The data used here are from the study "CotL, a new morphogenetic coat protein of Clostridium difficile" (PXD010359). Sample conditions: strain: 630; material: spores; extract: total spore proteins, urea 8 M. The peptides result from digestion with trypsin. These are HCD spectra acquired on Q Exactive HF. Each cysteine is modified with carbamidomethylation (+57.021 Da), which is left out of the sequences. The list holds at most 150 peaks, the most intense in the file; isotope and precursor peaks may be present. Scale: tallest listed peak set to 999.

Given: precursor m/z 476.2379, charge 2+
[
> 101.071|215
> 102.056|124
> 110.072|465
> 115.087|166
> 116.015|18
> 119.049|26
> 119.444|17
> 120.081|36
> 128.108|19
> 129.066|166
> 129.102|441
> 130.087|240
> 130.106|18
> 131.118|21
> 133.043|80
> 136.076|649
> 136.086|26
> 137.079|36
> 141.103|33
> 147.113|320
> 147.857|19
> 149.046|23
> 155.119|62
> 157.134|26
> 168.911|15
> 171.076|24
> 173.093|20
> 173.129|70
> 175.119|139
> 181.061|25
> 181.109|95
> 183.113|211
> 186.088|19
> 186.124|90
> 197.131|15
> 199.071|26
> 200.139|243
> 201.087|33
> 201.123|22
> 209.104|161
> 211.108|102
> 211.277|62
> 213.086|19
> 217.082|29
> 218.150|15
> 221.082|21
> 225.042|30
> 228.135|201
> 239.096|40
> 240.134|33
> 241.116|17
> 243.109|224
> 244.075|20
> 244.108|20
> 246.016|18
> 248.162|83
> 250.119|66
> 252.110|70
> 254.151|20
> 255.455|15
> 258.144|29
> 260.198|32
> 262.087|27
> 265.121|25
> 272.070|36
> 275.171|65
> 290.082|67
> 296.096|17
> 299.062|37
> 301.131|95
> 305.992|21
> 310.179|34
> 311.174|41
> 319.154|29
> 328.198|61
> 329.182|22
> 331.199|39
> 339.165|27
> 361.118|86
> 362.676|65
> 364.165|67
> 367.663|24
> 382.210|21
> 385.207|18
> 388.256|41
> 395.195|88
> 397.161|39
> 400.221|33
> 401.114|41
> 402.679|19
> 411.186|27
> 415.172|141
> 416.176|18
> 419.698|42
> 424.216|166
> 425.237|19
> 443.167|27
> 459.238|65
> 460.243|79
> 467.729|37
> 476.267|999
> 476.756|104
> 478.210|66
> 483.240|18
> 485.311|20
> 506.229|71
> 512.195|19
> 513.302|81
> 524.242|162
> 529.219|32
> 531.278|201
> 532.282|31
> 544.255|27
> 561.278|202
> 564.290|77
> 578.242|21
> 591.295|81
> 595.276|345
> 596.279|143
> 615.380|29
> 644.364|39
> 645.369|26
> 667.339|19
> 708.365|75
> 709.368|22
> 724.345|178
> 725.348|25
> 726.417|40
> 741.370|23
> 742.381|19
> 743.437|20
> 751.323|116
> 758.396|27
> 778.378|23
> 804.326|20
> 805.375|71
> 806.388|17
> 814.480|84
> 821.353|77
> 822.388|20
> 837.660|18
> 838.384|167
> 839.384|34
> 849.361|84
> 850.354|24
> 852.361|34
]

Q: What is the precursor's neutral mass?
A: The expression (m/z − 1.00728) × 2 evaluates to 950.461 Da.

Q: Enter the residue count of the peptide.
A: The peptide has 7 residues.

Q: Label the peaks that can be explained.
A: Y immonium (136.08), H immonium (110.07), y1-H2O (129.10), y1 (147.11), a2 (200.14), y1-NH3 (130.09), y4 (561.28), b2 (228.14), y5 (724.35), y6 (838.38), y3 (424.22), int. NYH (415.17), b2-NH3 (211.11), y6-NH3 (821.35), b6 (805.38), y5 2+ (362.68), y6 2+ (419.70), parent-NH3 2+ (467.73), Y immonium isotope (137.08), y6 isotope (839.38), y2 (310.18), int. NYHN (529.22), y6-NH3 2+ (411.19), y4-NH3 (544.26), y5 isotope (725.35), int. YHNY (578.24), y1-H2O isotope (130.11), int. NYH isotope (416.18)

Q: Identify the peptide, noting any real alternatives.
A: LNYHNYK (secure, 99%)

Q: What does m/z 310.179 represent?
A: The peak at m/z 310.179 is y2: the last 2 residues (YK), charge 1+.